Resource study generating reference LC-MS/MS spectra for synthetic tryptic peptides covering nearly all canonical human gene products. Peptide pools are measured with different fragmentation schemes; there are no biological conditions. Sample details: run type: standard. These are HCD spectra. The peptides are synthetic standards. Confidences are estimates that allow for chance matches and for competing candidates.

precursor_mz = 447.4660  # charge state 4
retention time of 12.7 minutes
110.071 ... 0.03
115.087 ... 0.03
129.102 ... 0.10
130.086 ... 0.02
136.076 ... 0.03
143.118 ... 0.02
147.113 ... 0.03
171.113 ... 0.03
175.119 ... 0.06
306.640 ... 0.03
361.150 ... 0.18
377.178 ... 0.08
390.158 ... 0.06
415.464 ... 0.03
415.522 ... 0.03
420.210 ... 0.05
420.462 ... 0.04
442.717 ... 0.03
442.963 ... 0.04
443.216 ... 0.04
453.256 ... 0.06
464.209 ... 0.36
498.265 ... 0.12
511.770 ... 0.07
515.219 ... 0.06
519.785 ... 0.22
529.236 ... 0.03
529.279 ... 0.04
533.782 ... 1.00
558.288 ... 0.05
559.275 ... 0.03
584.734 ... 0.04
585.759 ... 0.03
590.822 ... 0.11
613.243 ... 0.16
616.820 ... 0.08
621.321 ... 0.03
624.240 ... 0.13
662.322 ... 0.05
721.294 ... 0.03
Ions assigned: 175.12 y1 | 361.15 y6^2 | 377.18 y3 | 442.96 parent-H2O^4 | 443.22 parent-H2O^4 M+1 | 464.21 y4 | 498.27 b9^2 | 533.78 b10^2 | 624.24 y5 | 662.32 b12^2 | 721.29 y6
Candidate peptides: {"VC(+57.02)PRPRGATAPC(+57.02)SSDR": "fairly confident"}
PTMs: carbamidomethylation on C2 and carbamidomethylation on C12; Calculated monoisotopic mass: 1785.8363 Da; Explained intensity: 58%; Backbone bonds with an ion: 6 of 15; Observed mass: 1785.835 Da; Order not fixed by the main ion series: V1-T9, S14-D15